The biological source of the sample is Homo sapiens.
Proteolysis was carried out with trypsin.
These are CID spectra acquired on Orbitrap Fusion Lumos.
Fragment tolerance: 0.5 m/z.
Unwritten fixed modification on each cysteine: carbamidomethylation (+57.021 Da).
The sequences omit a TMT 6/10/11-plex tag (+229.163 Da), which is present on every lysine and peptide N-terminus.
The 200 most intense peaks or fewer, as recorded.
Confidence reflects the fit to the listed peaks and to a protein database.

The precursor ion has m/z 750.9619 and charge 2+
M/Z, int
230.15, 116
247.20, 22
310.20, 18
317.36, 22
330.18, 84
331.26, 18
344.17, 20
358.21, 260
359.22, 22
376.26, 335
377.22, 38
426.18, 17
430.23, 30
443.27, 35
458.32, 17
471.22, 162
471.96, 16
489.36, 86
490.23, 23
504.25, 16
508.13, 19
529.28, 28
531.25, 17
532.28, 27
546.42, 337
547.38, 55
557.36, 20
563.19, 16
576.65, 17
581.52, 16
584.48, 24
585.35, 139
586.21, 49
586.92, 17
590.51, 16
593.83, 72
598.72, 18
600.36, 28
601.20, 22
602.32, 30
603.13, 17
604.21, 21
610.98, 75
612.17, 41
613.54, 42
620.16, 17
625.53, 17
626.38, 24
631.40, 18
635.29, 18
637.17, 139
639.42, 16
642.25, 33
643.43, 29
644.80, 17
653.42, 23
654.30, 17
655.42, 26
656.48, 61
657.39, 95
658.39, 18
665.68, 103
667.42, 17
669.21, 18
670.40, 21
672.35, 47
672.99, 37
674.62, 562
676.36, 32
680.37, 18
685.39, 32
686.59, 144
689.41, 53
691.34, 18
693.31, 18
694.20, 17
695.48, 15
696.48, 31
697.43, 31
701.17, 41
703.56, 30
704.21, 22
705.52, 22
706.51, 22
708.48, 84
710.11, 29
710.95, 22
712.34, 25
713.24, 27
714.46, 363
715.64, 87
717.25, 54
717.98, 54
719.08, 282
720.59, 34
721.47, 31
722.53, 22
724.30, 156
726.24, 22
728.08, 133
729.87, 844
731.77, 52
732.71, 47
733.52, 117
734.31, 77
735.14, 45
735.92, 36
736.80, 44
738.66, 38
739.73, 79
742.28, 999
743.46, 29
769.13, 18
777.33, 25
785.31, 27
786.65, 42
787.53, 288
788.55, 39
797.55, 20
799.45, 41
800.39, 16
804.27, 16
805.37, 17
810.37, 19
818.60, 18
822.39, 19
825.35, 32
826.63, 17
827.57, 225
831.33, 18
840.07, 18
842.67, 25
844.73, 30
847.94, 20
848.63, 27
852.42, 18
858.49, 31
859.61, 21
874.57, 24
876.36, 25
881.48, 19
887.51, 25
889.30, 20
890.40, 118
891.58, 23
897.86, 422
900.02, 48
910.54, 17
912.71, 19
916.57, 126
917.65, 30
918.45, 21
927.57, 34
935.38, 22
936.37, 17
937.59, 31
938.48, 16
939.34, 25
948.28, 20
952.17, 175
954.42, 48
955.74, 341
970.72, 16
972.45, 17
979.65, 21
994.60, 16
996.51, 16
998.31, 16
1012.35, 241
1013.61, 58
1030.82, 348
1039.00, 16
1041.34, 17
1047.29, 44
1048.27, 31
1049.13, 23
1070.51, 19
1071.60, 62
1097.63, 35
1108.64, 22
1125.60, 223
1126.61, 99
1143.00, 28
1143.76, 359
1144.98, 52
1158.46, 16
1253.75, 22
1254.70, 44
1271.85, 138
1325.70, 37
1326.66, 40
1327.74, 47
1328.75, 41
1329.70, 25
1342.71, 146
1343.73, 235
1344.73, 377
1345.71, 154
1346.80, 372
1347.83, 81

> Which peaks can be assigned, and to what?
376.26 y1 +K | 489.36 y2 +L | 546.42 y3 +G | 674.62 y4 +Q | 787.53 y5 +L | 916.57 y6 +E | 1030.82 y7 +N | 1143.76 y8 +L | 358.21 b1 +Q | 471.22 b2 +L | 585.35 b3 +N | 714.46 b4 +E | 827.57 b5 +L | 955.74 b6 +Q | 1125.60 b8 +GL | 657.39 y4-NH3 | 696.48 b4-H2O | 697.43 b4-NH3 | 937.59 b6-H2O | 1108.64 b8-NH3 | 330.18 a1 | 443.27 a2 | 557.36 a3 | 742.28 p-H2O^2+ | 377.22 y1 M+1 | 490.23 y2 M+1 | 547.38 y3 M+1 | 586.21 b3 M+1 | 658.39 y4-NH3 M+1 | 715.64 b4 M+1 | 788.55 y5 M+1 | 917.65 y6 M+1 | 1126.61 b8 M+1

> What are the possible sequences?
{"QLNELQGLK": "confident"}

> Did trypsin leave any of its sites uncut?
No.